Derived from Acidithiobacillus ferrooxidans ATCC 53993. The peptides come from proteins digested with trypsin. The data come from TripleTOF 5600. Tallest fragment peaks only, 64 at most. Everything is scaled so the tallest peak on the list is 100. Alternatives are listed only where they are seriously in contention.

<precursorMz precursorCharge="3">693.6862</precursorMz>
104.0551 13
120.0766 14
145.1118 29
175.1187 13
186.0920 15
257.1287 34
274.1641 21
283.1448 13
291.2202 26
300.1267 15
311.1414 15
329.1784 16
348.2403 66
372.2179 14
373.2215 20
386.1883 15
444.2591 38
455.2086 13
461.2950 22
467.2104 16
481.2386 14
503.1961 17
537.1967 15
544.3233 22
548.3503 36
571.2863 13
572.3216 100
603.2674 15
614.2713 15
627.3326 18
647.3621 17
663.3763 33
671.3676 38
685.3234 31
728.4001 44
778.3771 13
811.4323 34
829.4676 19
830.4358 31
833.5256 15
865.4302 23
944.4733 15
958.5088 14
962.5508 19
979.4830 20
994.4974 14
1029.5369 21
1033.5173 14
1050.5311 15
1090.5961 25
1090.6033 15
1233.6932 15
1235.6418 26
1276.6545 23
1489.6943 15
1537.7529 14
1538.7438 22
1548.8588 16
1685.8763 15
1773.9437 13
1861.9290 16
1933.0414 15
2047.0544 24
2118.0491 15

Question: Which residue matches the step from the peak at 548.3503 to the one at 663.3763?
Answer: The separation is 115.0260, consistent with aspartate (D) at residue mass 115.0269.

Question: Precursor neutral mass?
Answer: Subtract 1.00728 from the m/z and multiply the result by 3: 2078.037 Da.

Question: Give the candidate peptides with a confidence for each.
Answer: (itraq4)-EVAQVGTISANSDDSIGK(itraq4)
Match confidence: secure

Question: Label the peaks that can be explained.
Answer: y1 291.2202 | y2 348.2403 | b2 373.2215 | b3 444.2591 | y8-H2O 2+ 481.2386 | a4 544.3233 | y4 548.3503 | b4 572.3216 | y5 663.3763 | b6 728.4001 | b7-H2O 811.4323 | b7 829.4676 | y7 865.4302 | y8 979.4830 | y9 1050.5311

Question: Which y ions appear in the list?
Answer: y1, y2, y4, y5, y7, y8 and y9.

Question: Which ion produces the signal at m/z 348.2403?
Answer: m/z 348.2403 = y2; the last 2 residues (GK), charge 1+.

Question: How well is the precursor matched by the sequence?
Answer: The m/z calculates to 693.6984, so the error is -17.7 ppm.